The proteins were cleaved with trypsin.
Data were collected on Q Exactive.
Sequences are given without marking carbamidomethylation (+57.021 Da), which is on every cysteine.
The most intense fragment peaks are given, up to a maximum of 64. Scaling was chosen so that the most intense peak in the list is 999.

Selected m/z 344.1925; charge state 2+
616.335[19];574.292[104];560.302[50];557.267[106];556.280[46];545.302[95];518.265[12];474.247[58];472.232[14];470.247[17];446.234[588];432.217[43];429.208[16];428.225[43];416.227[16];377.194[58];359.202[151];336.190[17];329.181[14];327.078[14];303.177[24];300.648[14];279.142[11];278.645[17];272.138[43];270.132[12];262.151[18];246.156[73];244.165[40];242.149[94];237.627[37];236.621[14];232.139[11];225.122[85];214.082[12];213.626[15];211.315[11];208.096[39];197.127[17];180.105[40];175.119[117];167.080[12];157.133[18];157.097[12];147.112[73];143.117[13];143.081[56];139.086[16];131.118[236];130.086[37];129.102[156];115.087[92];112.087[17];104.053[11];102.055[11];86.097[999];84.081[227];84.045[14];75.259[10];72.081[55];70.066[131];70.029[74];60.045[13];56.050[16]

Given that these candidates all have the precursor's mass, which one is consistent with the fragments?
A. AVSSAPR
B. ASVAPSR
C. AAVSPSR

Chosen: C (AAVSPSR).

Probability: 99%
Peaks accounted for:
175.119  y1
262.151  y2
359.202  y3
446.234  y4
545.302  y5
616.335  y6
143.081  b2
242.149  b3
329.181  b4
428.225  y4-H2O
429.208  y4-NH3
115.087  a2
60.045  imm(S)
70.066  imm(P)
72.081  imm(V)
112.087  imm(R-NH3)